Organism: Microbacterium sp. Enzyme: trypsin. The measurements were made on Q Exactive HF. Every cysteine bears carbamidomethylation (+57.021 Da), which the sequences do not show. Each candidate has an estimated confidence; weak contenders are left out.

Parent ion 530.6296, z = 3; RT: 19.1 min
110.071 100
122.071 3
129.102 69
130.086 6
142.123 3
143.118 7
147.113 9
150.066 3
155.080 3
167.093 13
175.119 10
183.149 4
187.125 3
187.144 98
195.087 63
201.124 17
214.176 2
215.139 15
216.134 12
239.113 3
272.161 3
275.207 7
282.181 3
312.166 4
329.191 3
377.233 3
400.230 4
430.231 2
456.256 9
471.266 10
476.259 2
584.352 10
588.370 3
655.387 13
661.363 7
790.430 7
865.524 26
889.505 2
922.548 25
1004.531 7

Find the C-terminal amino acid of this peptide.
Lysine (K).

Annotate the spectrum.
y(1) (147.113) | y(2) (275.207) | y(5) (588.370) | y(7) (790.430) | y(8) (889.505) | y(9) (1004.531) | b(2) (215.139) | b(3) (272.161) | y(1)-18 (129.102) | y(1)-17 (130.086) | a(2) (187.144) | VSKD internal (430.231)

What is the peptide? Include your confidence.
TLGVSKDVSDAELKK
Conf.: 99%
Could also be: none close

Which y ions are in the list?
y1, y2, y5, y7, y8 and y9.

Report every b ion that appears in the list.
b2 and b3.

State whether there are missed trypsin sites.
No cut occurred after K6 and K14, so the count is 2.

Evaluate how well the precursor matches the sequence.
The expected m/z is 530.6297, making the error -0.1 ppm.